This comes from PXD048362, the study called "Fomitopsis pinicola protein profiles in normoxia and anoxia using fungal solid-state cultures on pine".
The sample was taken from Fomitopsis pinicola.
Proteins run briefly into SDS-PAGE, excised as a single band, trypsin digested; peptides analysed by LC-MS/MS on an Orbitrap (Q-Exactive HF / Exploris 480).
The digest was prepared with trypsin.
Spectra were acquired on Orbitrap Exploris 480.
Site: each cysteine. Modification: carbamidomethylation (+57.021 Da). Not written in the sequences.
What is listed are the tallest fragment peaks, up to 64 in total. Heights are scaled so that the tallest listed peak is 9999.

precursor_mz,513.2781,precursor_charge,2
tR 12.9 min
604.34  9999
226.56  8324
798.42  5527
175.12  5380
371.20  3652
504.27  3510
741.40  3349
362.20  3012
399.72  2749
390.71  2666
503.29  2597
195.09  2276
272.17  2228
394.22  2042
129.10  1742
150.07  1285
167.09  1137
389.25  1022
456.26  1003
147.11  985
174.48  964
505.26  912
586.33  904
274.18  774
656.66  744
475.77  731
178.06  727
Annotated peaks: {"167.09": "int GH-CO", "175.12": "y1", "195.09": "int GH", "362.20": "y6-H2O++", "371.20": "y6++", "389.25": "y3", "390.71": "y7-H2O++", "399.72": "y7++", "456.26": "y8++", "475.77": "y9-H2O++", "503.29": "y4", "504.27": "precursor-H2O++", "586.33": "y5-H2O", "604.34": "y5", "741.40": "y6", "798.42": "y7"}
Top hit: GGLGHTNTLR
Confidence in the match: 99%
Elemental formula: C42H72N16O14; Calculated monoisotopic mass: 1024.5414 Da; Share of listed intensity explained: 70%; Backbone bonds with an ion: 7 of 9; Observed mass: 1024.542 Da